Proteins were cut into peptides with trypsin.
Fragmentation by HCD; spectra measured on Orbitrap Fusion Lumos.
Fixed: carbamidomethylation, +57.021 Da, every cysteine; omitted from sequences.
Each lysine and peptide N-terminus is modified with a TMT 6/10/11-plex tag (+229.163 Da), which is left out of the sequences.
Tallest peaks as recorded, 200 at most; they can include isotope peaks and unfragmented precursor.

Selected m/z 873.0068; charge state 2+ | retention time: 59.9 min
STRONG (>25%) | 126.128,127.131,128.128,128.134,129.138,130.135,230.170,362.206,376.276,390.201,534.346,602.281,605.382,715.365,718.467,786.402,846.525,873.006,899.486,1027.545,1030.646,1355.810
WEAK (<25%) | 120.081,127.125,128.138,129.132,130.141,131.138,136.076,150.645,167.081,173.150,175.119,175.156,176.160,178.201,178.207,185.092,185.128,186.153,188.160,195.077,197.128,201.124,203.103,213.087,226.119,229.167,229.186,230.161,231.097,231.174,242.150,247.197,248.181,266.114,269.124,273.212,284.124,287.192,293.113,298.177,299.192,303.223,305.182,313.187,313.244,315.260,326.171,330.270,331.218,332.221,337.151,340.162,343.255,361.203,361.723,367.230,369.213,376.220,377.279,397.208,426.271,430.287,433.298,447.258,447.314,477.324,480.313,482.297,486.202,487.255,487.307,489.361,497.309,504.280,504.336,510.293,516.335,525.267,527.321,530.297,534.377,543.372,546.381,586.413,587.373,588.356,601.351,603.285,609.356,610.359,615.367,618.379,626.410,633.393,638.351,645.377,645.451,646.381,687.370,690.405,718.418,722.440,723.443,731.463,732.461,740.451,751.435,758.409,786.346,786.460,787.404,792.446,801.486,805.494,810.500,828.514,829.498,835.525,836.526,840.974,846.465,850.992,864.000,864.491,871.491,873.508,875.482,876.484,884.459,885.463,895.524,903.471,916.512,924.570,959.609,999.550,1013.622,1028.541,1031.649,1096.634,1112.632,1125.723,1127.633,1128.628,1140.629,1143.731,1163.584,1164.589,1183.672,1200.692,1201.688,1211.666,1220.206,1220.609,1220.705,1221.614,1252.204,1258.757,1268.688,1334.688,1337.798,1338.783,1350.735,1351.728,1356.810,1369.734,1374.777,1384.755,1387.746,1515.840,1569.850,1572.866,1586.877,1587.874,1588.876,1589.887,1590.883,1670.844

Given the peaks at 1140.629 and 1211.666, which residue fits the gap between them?
Gap of 71.037 observed, consistent with residue mass 71.037 for alanine (A).

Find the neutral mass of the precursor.
1743.999 Da, where the mass equals 2 times (m/z − 1.00728).

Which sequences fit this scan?
- CPDIAIQLAGTK: 0.99

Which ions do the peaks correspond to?
- 126.128: tag reporter
- 127.125: tag reporter
- 127.131: tag reporter
- 128.128: tag reporter
- 128.134: tag reporter
- 128.138: tag reporter
- 129.132: tag reporter
- 129.138: tag reporter
- 130.135: tag reporter
- 130.141: tag reporter
- 131.138: tag reporter
- 185.092: int. PD-28
- 185.128: int. IA
- 213.087: int. PD
- 230.170: whole tag
- 231.174: whole tag 13C
- 242.150: int. IQ
- 313.187: int. AIQ
- 326.171: int. PDI
- 362.206: a1
- 376.276: y1
- 377.279: y1 13C
- 390.201: b1
- 397.208: int. PDIA
- 426.271: int. IAIQ
- 477.324: y2
- 480.313: y7^2
- 487.255: b2
- 510.293: int. PDIAI
- 516.335: y3-18
- 534.346: y3
- 587.373: y4-18
- 588.356: y4-17
- 602.281: b3
- 603.285: b3 13C
- 605.382: y4
- 638.351: int. PDIAIQ
- 687.370: a4
- 715.365: b4
- 718.467: y5
- 758.409: a5
- 786.402: b5
- 787.404: b5 13C
- 828.514: y6-18
- 829.498: y6-17
- 846.525: y6
- 864.000: precursor-18^2
- 864.491: precursor-17^2
- 871.491: a6
- 873.006: precursor^2
- 873.508: precursor^2 13C
- 899.486: b6
- 959.609: y7
- 999.550: a7
- 1013.622: y8-17
- 1027.545: b7
- 1028.541: b7 13C
- 1030.646: y8
- 1031.649: y8 13C
- 1112.632: a8
- 1125.723: y9-18
- 1140.629: b8
- 1143.731: y9
- 1183.672: a9
- 1211.666: b9
- 1258.757: y10
- 1268.688: b10
- 1337.798: y11-18
- 1338.783: y11-17
- 1355.810: y11
- 1356.810: y11 13C
- 1369.734: b11

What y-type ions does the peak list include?
y1, y2, y3, y4, y5, y6, y7, y8, y9, y10 and y11.